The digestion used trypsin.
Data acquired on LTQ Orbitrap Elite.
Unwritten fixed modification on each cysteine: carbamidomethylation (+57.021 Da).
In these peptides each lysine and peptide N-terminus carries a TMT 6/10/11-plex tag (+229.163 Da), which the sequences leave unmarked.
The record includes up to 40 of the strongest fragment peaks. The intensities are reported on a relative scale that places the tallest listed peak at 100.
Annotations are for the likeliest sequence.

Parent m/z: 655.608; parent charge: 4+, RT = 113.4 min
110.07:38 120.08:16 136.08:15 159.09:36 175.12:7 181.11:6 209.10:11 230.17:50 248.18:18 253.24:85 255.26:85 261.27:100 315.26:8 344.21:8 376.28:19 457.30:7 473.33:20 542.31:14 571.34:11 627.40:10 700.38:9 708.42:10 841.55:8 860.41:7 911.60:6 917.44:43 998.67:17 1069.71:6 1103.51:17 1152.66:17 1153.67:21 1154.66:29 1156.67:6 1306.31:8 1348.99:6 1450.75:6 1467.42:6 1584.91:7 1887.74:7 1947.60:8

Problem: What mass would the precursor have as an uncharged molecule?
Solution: The m/z less the proton mass (1.00728), all multiplied by 4, is 2618.403 Da.

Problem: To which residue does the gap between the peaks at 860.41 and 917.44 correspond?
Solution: The match is glycine (G): gap 57.03, residue mass 57.02.

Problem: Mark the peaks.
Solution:
| m/z | ion |
|---|---|
| 110.07 | imm. H |
| 120.08 | imm. F |
| 136.08 | imm. Y |
| 159.09 | imm. W |
| 230.17 | whole tag |
| 344.21 | b1 |
| 376.28 | y1 |
| 457.30 | b2 |
| 473.33 | y2 |
| 571.34 | b3 |
| 700.38 | b4 |
| 860.41 | b5 |
| 917.44 | b6 |
| 998.67 | y5 |
| 1069.71 | y6 |
| 1103.51 | b7 |

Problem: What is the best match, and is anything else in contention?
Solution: NINECGWFYHAPAKPK - 0.99

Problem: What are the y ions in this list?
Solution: y1, y2, y5 and y6.

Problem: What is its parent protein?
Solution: Uncharacterized protein (MGAL_10B038137, A0A8B6EX58), residues 6 to 21.

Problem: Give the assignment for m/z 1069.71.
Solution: m/z 1069.71 is y6: the last 6 residues (APAKPK), charge 1+.